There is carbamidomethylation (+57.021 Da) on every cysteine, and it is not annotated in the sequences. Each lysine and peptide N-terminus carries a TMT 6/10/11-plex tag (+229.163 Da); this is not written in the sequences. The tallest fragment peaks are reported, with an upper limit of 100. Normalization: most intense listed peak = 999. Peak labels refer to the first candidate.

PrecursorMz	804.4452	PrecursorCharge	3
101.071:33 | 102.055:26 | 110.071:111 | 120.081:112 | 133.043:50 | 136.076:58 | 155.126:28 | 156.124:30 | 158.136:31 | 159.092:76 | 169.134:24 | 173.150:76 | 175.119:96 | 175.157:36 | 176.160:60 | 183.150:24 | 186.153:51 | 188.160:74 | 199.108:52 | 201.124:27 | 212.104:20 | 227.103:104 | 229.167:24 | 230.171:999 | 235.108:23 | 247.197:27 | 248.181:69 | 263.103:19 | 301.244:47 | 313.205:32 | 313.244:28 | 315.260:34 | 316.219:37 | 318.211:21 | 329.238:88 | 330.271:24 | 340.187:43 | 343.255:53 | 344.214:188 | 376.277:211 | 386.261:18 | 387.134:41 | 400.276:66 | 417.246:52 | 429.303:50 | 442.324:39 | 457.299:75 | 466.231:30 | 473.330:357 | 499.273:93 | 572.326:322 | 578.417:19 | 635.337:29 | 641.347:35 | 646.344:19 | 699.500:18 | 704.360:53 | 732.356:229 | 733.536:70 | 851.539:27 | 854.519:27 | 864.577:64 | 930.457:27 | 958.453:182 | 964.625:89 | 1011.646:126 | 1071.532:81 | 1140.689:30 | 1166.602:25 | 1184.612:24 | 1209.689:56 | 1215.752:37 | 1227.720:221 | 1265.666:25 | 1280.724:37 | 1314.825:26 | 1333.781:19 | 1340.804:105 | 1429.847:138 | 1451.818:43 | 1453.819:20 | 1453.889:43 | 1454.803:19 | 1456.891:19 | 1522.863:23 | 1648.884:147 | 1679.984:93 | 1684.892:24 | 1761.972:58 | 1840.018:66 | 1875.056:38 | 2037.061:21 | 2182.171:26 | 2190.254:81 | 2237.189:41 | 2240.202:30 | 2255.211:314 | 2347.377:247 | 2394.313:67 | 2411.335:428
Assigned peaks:
- y1 +K, 376.277
- y2 +K, 733.536
- y3 +M, 864.577
- y4 +F, 1011.646
- y5 +E, 1140.689
- y6 +S, 1227.720
- y7 +I, 1340.804
- y8 +L, 1453.889
- y10 +PE, 1679.984
- y11 +C, 1840.018
- b1 +N, 344.214
- b2 +L, 457.299
- b3 +D, 572.326
- b4 +C, 732.356
- b6 +PE, 958.453
- b7 +L, 1071.532
- b8 +I, 1184.612
- b8-H2O, 1166.602
- a1, 316.219
- a2, 429.303
- a4, 704.360
- a6, 930.457
- precursor, 2411.335
- int(PEL), 340.187
- int(CPE), 387.134
- immonium E, 102.055
- immonium F, 120.081
- immonium C(cam), 133.043
- whole tag, 230.171
Sequence: NLDCPELISEFMKK (secure)
Modified residues: only the fixed ones | Calculated monoisotopic mass: 2410.3209 Da | Precursor mass error: -2.9 ppm | Explained intensity: 50% | Cleavages seen: 12 of 13 | Protein match: Chromobox protein homolog 5 (CBX5, P45973) | Species: Homo sapiens | Neutral mass: 2410.314 Da | Order not shown by the fragments: P5-E6

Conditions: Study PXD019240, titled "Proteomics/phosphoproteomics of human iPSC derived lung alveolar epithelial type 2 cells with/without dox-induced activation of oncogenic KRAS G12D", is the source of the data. This sample is of Homo sapiens origin. Experimental condition: strain: iPSC line with NKX2-1 GFP and SFTPC tdTomato reporters; material: iPSC-derived alveolar epithelial type 2 cells; genotype: doxycycline-inducible KRAS G12D in AAVS1; extract: whole proteome; tmt mix: doxycycline vs vehicle. Proteolysis was carried out with trypsin. Recorded on Q Exactive HF-X. The software merged each recognised isotope cluster into one peak at charge 1.